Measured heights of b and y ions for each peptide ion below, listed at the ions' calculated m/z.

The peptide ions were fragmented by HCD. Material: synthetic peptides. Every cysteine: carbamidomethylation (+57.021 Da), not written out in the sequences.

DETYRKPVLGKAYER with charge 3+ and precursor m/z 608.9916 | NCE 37
175.12[70.0] "y1+"
245.08[44.0] "b2+"
304.16[5.0] "y2+"
333.68[8.0] "y5++"
346.12[10.0] "b3+"
362.19[9.0] "y6++"
418.73[11.0] "y7++"
445.72[8.0] "b7++"
467.22[20.0] "y3+"
538.26[62.0] "y4+"
551.80[17.0] "b9++"
658.89[5.0] "y11++"
665.29[11.0] "b5+"
666.36[18.0] "y5+"
723.38[100.0] "y6+"
740.43[13.0] "y12++"
790.95[37.0] "y13++"
793.38[30.0] "b6+"
836.46[54.0] "y7+"
855.47[4.0] "y14++"
935.53[8.0] "y8+"
989.51[12.0] "b8+"
1032.58[10.0] "y9+"
1159.61[4.0] "b10+"

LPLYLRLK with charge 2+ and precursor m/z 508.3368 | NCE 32
147.11[2.0] "y1+"
211.14[24.0] "b2+"
324.23[3.0] "b3+"
378.74[1.0] "b6++"
403.27[5.0] "y6++"
416.30[3.0] "y3+"
451.79[100.0] "y7++"
487.29[1.0] "b4+"
529.38[11.0] "y4+"
692.45[41.0] "y5+"
756.48[2.0] "b6+"
805.53[37.0] "y6+"
902.58[15.0] "y7+"

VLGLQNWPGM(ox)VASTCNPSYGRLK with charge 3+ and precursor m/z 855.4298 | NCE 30
147.11[15.0] "y1+"
213.16[21.0] "b2+"
270.18[36.0] "b3+"
383.27[8.0] "b4+"
410.74[6.0] "y7++"
473.32[7.0] "y4+"
511.32[6.0] "b5+"
598.30[7.0] "y10++"
625.37[5.0] "b6+"
677.33[6.0] "y12++"
800.38[10.0] "y14++"
811.45[11.0] "b7+"
820.47[19.0] "y7+"
828.90[7.0] "y15++"
877.42[100.0] "y16++"
908.50[6.0] "b8+"
934.51[8.0] "y8+"
970.46[15.0] "y17++"
1027.48[28.0] "y18++"
1091.51[11.0] "y19++"
1094.54[7.0] "y9+"
1176.56[18.0] "y21++"
1195.59[5.0] "y10+"
1282.62[14.0] "y11+"
1353.66[8.0] "y12+"

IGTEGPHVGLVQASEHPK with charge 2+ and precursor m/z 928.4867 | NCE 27
244.17[62.8] "y2+"
381.22[25.7] "y3+"
510.27[4.3] "y4+"
597.30[7.1] "y5+"
630.34[2.9] "b13++"
651.35[8.6] "y12++"
668.34[11.4] "y6+"
692.34[24.3] "b7+"
699.88[35.7] "y13++"
728.39[75.7] "y14++"
791.40[77.1] "b8+"
792.91[61.4] "y15++"
796.39[15.7] "y7+"
806.91[100.0] "b16++"
843.43[17.1] "y16++"
848.43[8.6] "b9+"
855.43[10.0] "b17++"
871.94[24.3] "y17++"
895.46[15.7] "y8+"
961.51[15.7] "b10+"
1008.55[7.1] "y9+"
1060.58[15.7] "b11+"
1065.57[98.6] "y10+"
1164.64[27.1] "y11+"
1188.64[5.7] "b12+"
1259.67[10.0] "b13+"
1301.70[4.3] "y12+"
1346.71[4.3] "b14+"
1398.75[5.7] "y13+"
1455.77[5.7] "y14+"
1475.75[30.0] "b15+"
1612.81[22.9] "b16+"

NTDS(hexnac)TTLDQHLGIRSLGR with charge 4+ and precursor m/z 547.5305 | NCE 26
175.12[2.0] "y1+"
216.10[100.0] "b2+"
331.12[15.0] "b3+"
379.74[13.0] "y7++"
436.28[8.0] "y8++"
504.81[11.0] "y9++"
522.96[10.0] "y14+++"
568.84[44.0] "y10++"
626.35[64.0] "y11++"
682.89[58.0] "y12++"
733.42[90.0] "y13++"
783.94[74.0] "y14++"

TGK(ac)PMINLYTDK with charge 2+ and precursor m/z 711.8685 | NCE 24
329.18[45.0] "b3+"
363.19[1.0] "y3+"
526.25[2.0] "y4+"
547.78[7.0] "y9++"
632.83[17.0] "y10++"
639.33[1.0] "y5+"
670.36[2.0] "b6+"
753.38[4.0] "y6+"
866.46[2.0] "y7+"
997.50[3.0] "y8+"
1094.56[100.0] "y9+"

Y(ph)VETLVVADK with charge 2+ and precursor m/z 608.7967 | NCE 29
147.11[9.0] "y1+"
262.14[12.0] "y2+"
333.18[38.0] "y3+"
343.11[34.0] "b2+"
432.25[42.0] "y4+"
472.15[8.0] "b3+"
531.31[36.0] "y5+"
573.20[9.0] "b4+"
644.40[25.0] "y6+"
686.28[6.0] "b5+"
745.45[56.0] "y7+"
785.35[5.0] "b6+"
874.49[100.0] "y8+"
973.56[6.0] "y9+"

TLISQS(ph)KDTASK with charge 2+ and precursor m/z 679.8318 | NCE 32
147.11[22.0] "y1+"
215.14[100.0] "b2+"
234.14[27.0] "y2+"
305.18[11.0] "y3+"
328.22[16.0] "b3+"
406.23[26.0] "y4+"
415.26[4.0] "b4+"
516.22[30.0] "y9++"
521.26[9.0] "y5+"
572.77[43.0] "y10++"
629.31[16.0] "y11++"
649.35[17.0] "y6+"
816.35[8.0] "y7+"
944.41[4.0] "y8+"
953.43[5.0] "b8+"
1031.44[39.0] "y9+"
1144.52[16.0] "y10+"

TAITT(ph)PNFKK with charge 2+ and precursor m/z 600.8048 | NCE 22
147.11[11.0] "y1+"
173.09[36.0] "b2+"
275.21[7.0] "y2+"
286.18[22.0] "b3+"
387.22[8.0] "b4+"
458.22[9.0] "y7++"
514.76[100.0] "y8++"
550.28[17.0] "y9++"
633.37[48.0] "y5+"
814.39[13.0] "y6+"
915.43[64.0] "y7+"
926.40[4.0] "b8+"
1028.52[35.0] "y8+"
1054.50[7.0] "b9+"

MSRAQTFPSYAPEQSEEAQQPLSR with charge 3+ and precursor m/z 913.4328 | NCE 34
175.12[15.0] "y1+"
262.15[17.0] "y2+"
375.18[6.0] "b3+"
446.22[4.0] "b4+"
472.29[100.0] "y4+"
503.74[3.0] "b9++"
574.28[7.0] "b5+"
600.35[29.0] "y5+"
675.32[16.0] "b6+"
728.40[25.0] "y6+"
749.86[10.0] "y13++"
799.44[52.0] "y7+"
822.39[59.0] "b7+"
928.48[37.0] "y8+"
1006.48[21.0] "b9+"
1057.53[30.0] "y9+"
1144.56[56.0] "y10+"
1169.54[29.0] "b10+"
1240.58[63.0] "b11+"
1272.62[23.0] "y11+"
1401.66[11.0] "y12+"
1466.67[8.0] "b13+"
1498.71[53.0] "y13+"
1569.75[6.0] "y14+"

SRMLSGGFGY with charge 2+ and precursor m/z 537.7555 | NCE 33
182.08[100.0] "y1+"
239.10[85.0] "y2+"
244.14[6.0] "b2+"
345.17[2.0] "b7++"
375.18[4.0] "b3+"
386.17[6.0] "y3+"
447.22[2.0] "b9++"
488.26[15.0] "b4+"
575.30[12.0] "b5+"
587.25[2.0] "y6+"
632.32[14.0] "b6+"
689.34[85.0] "b7+"
836.41[82.0] "b8+"
893.43[91.0] "b9+"